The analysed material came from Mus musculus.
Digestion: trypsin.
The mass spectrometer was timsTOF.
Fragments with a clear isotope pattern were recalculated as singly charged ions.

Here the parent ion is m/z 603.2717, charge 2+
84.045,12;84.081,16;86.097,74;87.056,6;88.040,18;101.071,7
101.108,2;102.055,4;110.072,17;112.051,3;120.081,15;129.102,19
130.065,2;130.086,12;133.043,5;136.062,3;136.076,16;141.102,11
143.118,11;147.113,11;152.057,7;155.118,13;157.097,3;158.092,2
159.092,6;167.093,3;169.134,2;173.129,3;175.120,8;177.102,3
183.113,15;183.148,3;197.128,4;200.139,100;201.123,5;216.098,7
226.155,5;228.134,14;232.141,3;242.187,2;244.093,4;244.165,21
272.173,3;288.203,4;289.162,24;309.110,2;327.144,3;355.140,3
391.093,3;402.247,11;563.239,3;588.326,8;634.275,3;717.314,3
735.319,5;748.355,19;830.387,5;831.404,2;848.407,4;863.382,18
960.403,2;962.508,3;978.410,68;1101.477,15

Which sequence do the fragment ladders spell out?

The precursor has m/z 603.2717 and charge 2+, which gives a neutral mass of 1204.529 Da.

y ions in order from the C-terminus, measured from water plus a proton (19.018):
y1 175.120: +156.102 = R
y2 232.141: +57.021 = G
y3 289.162: +57.021 = G
y4 402.247: +113.085 = L/I
y5 588.326: +186.079 = W
y6 748.355: +160.029 = C(+57.02)
y7 863.382: +115.027 = D
y8 978.410: +115.028 = D
From the end of the y ladder to the whole peptide (MH+): 227.13 = a mass that would fit A + R, or L/I + N, or Q + V

Combined: {227.13}DDC[Carbamidomethyl]WLGGR. These steps give only the mass of each gap. Leu and Ile weigh the same, so both are written L.

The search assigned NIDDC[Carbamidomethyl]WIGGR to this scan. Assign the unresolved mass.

NI accounts for the 227.13 gap (calc. 227.127).
Total: 1204.530 Da calculated, 1204.529 Da from the precursor.

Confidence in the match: high
Peak annotations:
a2 200.14
immonium L/I 86.10
y8 978.41
y3 289.16
y6 748.36
immonium D 88.04
y7 863.38
b2 228.13
y4 402.25
y5 588.33
y1 175.12
a1 87.06
immonium W 159.09
immonium C(cam) 133.04
y2 232.14
internal-DDC[Carbamidomethyl] 391.09
y1-NH3 158.09
y8-H2O 960.40